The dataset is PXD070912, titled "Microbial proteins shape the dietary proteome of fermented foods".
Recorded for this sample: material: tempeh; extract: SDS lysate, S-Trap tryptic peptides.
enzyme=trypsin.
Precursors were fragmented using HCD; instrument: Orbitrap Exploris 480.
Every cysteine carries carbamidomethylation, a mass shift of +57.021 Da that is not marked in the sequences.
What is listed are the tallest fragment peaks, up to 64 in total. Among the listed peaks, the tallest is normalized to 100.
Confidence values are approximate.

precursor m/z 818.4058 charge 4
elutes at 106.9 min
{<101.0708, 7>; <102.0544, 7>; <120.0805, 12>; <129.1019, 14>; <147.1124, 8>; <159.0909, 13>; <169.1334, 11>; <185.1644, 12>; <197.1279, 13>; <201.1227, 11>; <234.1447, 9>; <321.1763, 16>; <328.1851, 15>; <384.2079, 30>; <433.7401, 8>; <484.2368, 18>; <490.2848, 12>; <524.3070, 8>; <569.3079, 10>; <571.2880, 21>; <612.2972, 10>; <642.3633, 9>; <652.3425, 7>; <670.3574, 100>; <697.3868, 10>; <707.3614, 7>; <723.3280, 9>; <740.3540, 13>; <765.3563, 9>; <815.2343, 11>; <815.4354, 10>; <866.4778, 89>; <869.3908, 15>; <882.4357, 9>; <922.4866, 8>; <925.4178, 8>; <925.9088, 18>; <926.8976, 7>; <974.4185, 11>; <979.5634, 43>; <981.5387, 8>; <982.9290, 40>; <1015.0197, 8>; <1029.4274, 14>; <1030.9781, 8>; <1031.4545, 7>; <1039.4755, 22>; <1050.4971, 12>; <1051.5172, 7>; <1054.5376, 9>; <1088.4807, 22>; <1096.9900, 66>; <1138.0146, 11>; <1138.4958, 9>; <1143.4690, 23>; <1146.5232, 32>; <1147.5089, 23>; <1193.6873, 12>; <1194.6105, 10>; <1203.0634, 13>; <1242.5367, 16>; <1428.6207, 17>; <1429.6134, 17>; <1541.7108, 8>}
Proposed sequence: TPLMQVPVLVDLN(deam)GNHLWVNCEQQYSSK - 75%; TPLMQVPVLVDLNGN(deam)HLWVNCEQQYSSK - 20%
Neutral mass: 3269.594 Da
What each peak is for the leading candidate:
{<101.0708, 7> "imm Q"; <102.0544, 7> "imm E"; <120.0805, 12> "n/a"; <129.1019, 14> "y1-H2O"; <147.1124, 8> "y1"; <159.0909, 13> "imm W"; <169.1334, 11> "internal VP-CO"; <185.1644, 12> "n/a"; <197.1279, 13> "internal VP"; <201.1227, 11> "n/a"; <234.1447, 9> "y2"; <321.1763, 16> "y3"; <328.1851, 15> "internal LVD"; <384.2079, 30> "n/a"; <433.7401, 8> "n/a"; <484.2368, 18> "y4"; <490.2848, 12> "n/a"; <524.3070, 8> "internal PVLVD"; <569.3079, 10> "internal PLMQV"; <571.2880, 21> "b5"; <612.2972, 10> "y5"; <642.3633, 9> "a6"; <652.3425, 7> "b6-H2O"; <670.3574, 100> "b6"; <697.3868, 10> "n/a"; <707.3614, 7> "n/a"; <723.3280, 9> "y6-NH3"; <740.3540, 13> "y6"; <765.3563, 9> "n/a"; <815.2343, 11> "n/a"; <815.4354, 10> "n/a"; <866.4778, 89> "b8"; <869.3908, 15> "y7"; <882.4357, 9> "n/a"; <922.4866, 8> "n/a"; <925.4178, 8> "y15²⁺"; <925.9088, 18> "n/a"; <926.8976, 7> "n/a"; <974.4185, 11> "y16-NH3²⁺"; <979.5634, 43> "b9"; <981.5387, 8> "n/a"; <982.9290, 40> "y16²⁺"; <1015.0197, 8> "b18²⁺"; <1029.4274, 14> "y8"; <1030.9781, 8> "n/a"; <1031.4545, 7> "n/a"; <1039.4755, 22> "y17²⁺"; <1050.4971, 12> "n/a"; <1051.5172, 7> "n/a"; <1054.5376, 9> "n/a"; <1088.4807, 22> "y18-NH3²⁺"; <1096.9900, 66> "y18²⁺"; <1138.0146, 11> "y19-NH3²⁺"; <1138.4958, 9> "n/a"; <1143.4690, 23> "y9"; <1146.5232, 32> "y19²⁺"; <1147.5089, 23> "n/a"; <1193.6873, 12> "n/a"; <1194.6105, 10> "n/a"; <1203.0634, 13> "y20²⁺"; <1242.5367, 16> "y10"; <1428.6207, 17> "y11"; <1429.6134, 17> "y11 M+1"; <1541.7108, 8> "y12"}